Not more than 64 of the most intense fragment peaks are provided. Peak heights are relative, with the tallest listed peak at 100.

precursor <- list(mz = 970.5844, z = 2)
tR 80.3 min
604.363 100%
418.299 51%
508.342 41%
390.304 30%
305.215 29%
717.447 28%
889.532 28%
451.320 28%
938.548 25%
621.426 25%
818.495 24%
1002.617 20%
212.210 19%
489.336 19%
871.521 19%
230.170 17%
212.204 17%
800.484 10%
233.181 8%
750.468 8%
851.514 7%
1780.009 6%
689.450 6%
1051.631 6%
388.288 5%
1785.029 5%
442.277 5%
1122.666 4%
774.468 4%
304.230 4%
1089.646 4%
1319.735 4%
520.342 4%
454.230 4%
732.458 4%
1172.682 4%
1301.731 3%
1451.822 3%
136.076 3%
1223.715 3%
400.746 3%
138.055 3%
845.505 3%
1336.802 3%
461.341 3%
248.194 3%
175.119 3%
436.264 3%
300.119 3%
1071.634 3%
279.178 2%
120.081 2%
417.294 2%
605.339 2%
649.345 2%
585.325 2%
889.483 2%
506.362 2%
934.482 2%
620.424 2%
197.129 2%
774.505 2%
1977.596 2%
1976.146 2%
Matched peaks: 451.32 y1 +K(tmtpro), 508.34 y2 +G, 621.43 y3 +L, 750.47 y4 +E, 851.51 y5 +T, 938.55 y6 +S, 1051.63 y7 +I, 1122.67 y8 +A, 1223.72 y9 +T, 1336.80 y10 +I, 1451.82 y11 +D, 418.30 b1 +(tmtpro)-L, 489.34 b2 +A, 604.36 b3 +D, 717.45 b4 +I, 818.50 b5 +T, 889.53 b6 +A, 1002.62 b7 +I, 1089.65 b8 +S, 1319.74 b10 +TE, 732.46 y4-H2O, 800.48 b5-H2O, 871.52 b6-H2O, 1071.63 b8-H2O, 1172.68 b9-H2O, 1301.73 b10-H2O, 390.30 a1, 461.34 a2, 689.45 a4, 305.22 intact tag
Candidate: (tmtpro)-LADITAISTELGK(tmtpro) (prob. 99%)
PTMs: a TMTpro tag on the N-terminus and a TMTpro tag on K13
Molecular formula: C74[13C]14H152N16[15N]4O27
Precursor mass error: +2.9 ppm
Explained intensity: 78%
Backbone bonds with an ion: 12 of 12
Precursor neutral mass: 1939.154 Da

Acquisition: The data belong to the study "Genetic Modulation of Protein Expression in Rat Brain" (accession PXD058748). Species of origin: Rattus norvegicus. Sample details: material: whole brain. The proteins underwent trypsin digestion. Instrument: Orbitrap Fusion (fragmentation by HCD).